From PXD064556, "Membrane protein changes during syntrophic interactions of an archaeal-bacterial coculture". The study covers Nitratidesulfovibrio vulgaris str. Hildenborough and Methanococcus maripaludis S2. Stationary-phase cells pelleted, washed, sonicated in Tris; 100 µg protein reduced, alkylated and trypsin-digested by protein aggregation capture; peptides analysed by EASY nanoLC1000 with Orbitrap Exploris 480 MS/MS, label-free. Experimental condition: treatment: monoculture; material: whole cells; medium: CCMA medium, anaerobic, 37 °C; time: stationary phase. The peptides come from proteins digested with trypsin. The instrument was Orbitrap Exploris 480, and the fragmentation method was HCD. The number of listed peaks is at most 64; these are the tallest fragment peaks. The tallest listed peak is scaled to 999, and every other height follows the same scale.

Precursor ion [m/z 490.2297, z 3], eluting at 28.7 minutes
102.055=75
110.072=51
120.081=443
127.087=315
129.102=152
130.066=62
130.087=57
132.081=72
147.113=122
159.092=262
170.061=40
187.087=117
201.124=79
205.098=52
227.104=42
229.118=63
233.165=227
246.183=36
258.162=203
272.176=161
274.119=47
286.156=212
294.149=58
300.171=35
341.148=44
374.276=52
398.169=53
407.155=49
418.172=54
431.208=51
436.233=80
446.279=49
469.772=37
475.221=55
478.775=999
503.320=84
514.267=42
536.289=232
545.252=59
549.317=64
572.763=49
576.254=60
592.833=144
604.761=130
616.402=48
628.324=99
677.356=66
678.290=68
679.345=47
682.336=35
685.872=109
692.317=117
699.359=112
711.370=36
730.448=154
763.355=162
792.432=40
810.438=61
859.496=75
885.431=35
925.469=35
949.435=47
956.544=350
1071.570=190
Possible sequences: {"LFGSDWAFNHM[+15.9949]K": "confident"}
Modifications: oxidation on M11
Chemical formula: C68H93N17O18S
Monoisotopic mass: 1467.6605 Da
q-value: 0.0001
Source protein: CBS domain (MMP1252, Q6LXU5)
Species: Methanococcus maripaludis
Peaks accounted for:
147.113  y1
294.149  y2
431.208  y3
545.252  y4
692.317  y5
763.355  y6
949.435  y7
475.221  y7 2+
576.254  y9 2+
604.761  y10 2+
678.290  y11 2+
129.102  y1-H2O
130.087  y1-NH3
628.324  y5-CH4SO
699.359  y6-CH4SO
885.431  y7-CH4SO
572.763  y10-CH4SO 2+
300.171  b3-H2O
233.165  a2
407.155  internal FGSD
110.072  Imm-H
120.081  Imm-F
159.092  Imm-W
Probably co-isolated: VWIDPENLEKVK (3+), giving y2 246.183, b2 286.156, y3 374.276, y4 503.320, b4 514.267, y5 616.402, y6 730.448, y8 956.544, y9 1071.570